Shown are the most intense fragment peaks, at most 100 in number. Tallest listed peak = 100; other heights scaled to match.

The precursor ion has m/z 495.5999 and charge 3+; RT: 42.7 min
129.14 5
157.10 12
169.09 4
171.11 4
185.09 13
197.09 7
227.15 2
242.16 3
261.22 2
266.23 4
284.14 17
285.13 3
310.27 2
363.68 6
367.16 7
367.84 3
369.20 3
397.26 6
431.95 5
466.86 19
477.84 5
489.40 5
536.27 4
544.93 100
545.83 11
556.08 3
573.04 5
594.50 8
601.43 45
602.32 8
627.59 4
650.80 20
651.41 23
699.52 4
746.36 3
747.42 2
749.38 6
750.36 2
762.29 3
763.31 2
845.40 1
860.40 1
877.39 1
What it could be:
1) SPVLPEEAPFSRR (confident)
Modified residues: none
Precursor mass error: -0.3 ppm
Cleavages seen: 6 of 12
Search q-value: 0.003
Protein match: Protein phosphatase 1 regulatory subunit 12C (Ppp1r12c, Q3UMT1)
Protein positions: 411-423
Species: Mus musculus
Precursor neutral mass: 1483.778 Da
Stretches of unproven order: P5-E6, A8-R13
Marked peaks: 367.16 y6++; 431.95 y7++; 544.93 y9++; 601.43 y10++; 650.80 y11++; 699.52 y12++; 466.86 y12+++; 185.09 b2; 284.14 b3; 397.26 b4; 266.23 b3-H2O; 157.10 a2 or y1-H2O

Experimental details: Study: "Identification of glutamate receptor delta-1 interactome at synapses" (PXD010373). organism=Mus musculus. Experimental condition: strain: Swiss; material: brain synaptic membrane fraction; time: postnatal day 15; extract: immunoprecipitation, on-bead tryptic digest. Enzyme: trypsin. Spectra were acquired by HCD fragmentation; the instrument was Orbitrap Fusion Lumos. Low-resolution MS/MS; allow 0.5 m/z on fragment masses.